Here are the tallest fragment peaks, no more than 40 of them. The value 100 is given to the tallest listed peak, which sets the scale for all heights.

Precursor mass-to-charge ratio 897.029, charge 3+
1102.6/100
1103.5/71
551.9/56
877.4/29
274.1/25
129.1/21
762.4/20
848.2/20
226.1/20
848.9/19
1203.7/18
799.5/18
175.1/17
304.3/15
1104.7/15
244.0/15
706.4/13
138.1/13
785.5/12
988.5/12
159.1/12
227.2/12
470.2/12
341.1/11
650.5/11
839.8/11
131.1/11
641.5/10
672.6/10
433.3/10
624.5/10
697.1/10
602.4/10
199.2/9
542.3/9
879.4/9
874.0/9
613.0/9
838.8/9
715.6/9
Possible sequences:
#1 SADAGS(ph)QKDSDDSAATPQDETVEER - tentative
#2 SADAGSQKDS(ph)DDSAATPQDETVEER - speculative
#3 SADAGSQKDSDDS(ph)AATPQDETVEER - speculative
From protein: Triple functional domain protein (TRIO, O75962); Observed mass: 2688.065 Da
Matched peaks for the first candidate: 175.1 y1; 304.3 y2; 433.3 y3; 762.4 y6; 877.4 y7; 1102.6 y9; 551.9 y9^2; 1203.7 y10; 602.4 y10^2; 159.1 b2; 274.1 b3; 785.5 b16-H2O^2; 131.1 a2; 1103.5 y9 M+1

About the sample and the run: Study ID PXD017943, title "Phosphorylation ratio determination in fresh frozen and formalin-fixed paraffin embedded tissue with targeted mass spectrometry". The material is from Homo sapiens. Experimental condition: material: fresh frozen brain tissue; clinical group: normal brain. Mass spectrometer used: Orbitrap Fusion Lumos. Fragment tolerance: 0.5 m/z.